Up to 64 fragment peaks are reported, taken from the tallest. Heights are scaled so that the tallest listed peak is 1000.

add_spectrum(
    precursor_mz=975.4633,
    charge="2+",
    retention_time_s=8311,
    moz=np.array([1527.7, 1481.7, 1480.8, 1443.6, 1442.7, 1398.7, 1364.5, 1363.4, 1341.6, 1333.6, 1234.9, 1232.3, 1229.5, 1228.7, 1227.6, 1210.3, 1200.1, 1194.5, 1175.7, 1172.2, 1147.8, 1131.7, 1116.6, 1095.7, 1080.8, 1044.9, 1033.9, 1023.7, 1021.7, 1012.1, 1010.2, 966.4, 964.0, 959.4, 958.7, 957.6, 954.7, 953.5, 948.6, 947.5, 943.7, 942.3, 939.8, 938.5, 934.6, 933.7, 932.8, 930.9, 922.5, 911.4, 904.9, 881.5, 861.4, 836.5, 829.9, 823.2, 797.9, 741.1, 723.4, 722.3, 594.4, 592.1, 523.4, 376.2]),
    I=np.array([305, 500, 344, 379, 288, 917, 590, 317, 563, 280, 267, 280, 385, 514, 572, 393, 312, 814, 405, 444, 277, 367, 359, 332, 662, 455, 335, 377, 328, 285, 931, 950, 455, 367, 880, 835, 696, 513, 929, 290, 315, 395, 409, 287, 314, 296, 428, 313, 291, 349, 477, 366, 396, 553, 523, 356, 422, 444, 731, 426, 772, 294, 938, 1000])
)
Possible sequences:
  QYMEGFNDELEAFK(tmt) | confident, 99%
PTMs: a TMT 6/10/11-plex tag on K14 | Chemical formula: C85[13C]4H129N18[15N]O28S | Theoretical neutral mass: 1948.9080 Da | Error: +2.1 ppm | Matched intensity: 33% | Backbone bonds with an ion: 11 of 13 | Protein: Hsp90 co-chaperone Cdc37 (CDC37, Q16543) | Residues: 247-260 | Precursor neutral mass: 1948.912 Da | Order not shown by the fragments: N7-E9
Interpreted peaks: {"y1": 376.2, "precursor-H2O(2+)": 966.4, "y2": 523.4, "y10": 1398.7, "y8": 1194.5, "y3": 594.4, "y4": 723.4, "b10": 1227.6, "y9": 1341.6, "y5": 836.5, "y12(2+)": 829.9, "b10 isotope": 1228.7, "y13(2+)": 911.4, "y11": 1527.7, "b5-NH3": 592.1, "y6-H2O": 947.5}

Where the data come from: Taxonomy: Homo sapiens. The peptides come from proteins digested with trypsin. MS instrument: Orbitrap Fusion | fragmentation: CID. MS2 resolution: low (0.5 m/z tolerance).